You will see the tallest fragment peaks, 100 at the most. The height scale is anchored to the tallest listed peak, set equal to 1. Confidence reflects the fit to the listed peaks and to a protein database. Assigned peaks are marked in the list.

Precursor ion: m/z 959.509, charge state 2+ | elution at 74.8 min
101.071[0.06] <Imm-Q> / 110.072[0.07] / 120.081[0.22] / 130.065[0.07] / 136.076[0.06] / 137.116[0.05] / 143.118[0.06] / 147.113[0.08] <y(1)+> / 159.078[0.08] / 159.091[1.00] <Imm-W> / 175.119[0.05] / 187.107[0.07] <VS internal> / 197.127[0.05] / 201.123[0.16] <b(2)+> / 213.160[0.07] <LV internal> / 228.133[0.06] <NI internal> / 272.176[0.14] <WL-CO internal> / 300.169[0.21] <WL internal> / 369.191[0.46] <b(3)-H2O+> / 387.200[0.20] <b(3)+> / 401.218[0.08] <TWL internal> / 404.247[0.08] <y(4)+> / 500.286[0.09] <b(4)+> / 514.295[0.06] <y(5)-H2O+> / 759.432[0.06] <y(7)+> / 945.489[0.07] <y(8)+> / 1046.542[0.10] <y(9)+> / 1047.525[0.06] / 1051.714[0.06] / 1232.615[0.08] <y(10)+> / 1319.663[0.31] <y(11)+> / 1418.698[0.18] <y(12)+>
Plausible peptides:
#1 VTWLVSWTE[+57.0215]NIQGSIK | 0.90
PTMs: carbamidomethylation on E9 | Elemental formula: C88H136N22O26 | Theoretical neutral mass: 1916.9996 Da | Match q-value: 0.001 | Protein: DNA topoisomerase 1 (TOP1, P11387) | Observed mass: 1917.003 Da | Residues the ladder does not order: V1-T2, N10-Q12, G13-I15

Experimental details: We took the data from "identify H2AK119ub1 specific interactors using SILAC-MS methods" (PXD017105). The sample comes from Homo sapiens. Experimental condition: strain: HEK293T; material: nuclear extract pull-down; extract: mononucleosome pull-down, in-gel digest; bait: H2AK119ub1 mononucleosome and unmodified H2A mononucleosome mixed. Digest: trypsin. The fragmentation method was HCD, and the measurements were made on Q Exactive.